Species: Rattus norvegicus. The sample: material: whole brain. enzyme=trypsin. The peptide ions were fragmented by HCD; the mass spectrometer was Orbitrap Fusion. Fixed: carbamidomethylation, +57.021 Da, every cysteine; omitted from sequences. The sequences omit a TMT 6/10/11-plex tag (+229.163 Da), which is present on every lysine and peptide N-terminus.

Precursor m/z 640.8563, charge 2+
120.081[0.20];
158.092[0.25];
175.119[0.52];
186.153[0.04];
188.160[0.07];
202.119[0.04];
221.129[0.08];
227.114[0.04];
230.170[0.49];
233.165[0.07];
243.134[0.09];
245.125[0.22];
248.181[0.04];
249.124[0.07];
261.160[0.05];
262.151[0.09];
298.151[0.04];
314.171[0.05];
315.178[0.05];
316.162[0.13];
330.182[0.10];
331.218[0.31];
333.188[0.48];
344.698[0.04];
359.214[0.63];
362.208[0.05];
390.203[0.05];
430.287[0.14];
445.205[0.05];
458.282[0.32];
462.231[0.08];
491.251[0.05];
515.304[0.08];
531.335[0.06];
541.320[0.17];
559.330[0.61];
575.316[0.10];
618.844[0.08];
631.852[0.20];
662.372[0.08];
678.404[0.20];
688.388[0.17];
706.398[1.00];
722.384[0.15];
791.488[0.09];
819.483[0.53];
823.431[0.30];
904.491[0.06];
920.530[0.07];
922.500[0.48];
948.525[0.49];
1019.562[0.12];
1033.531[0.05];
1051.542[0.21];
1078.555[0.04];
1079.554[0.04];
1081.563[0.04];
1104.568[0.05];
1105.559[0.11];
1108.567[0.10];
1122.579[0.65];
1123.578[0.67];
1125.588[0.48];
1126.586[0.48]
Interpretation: EVTFLEASR - firm, 99%
PTMs: only the fixed ones
Calculated monoisotopic mass: 1279.6975 Da
Share of listed intensity explained: 72%
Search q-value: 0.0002
What each peak is: 120.081 immonium F | 158.092 y(1)-NH3 | 175.119 y(1) | 221.129 int TF-CO | 230.170 whole tag | 233.165 int FL-CO | 243.134 int LE | 245.125 y(2)-NH3 | 249.124 int TF | 261.160 int FL | 262.151 y(2) | 314.171 int LEA | 315.178 y(3)-H2O | 316.162 y(3)-NH3 | 331.218 a(1) | 333.188 y(3) | 359.214 b(1) | 362.208 int TFL | 390.203 int FLE | 430.287 a(2) | 445.205 y(4)-NH3 | 458.282 b(2) | 462.231 y(4) | 491.251 int TFLE | 531.335 a(3) | 541.320 b(3)-H2O | 559.330 b(3) | 575.316 y(5) | 631.852 prec-H2O 2+ | 678.404 a(4) | 688.388 b(4)-H2O | 706.398 b(4) | 722.384 y(6) | 791.488 a(5) | 819.483 b(5) | 823.431 y(7) | 904.491 y(8)-H2O | 920.530 a(6) | 922.500 y(8) | 948.525 b(6) | 1019.562 b(7)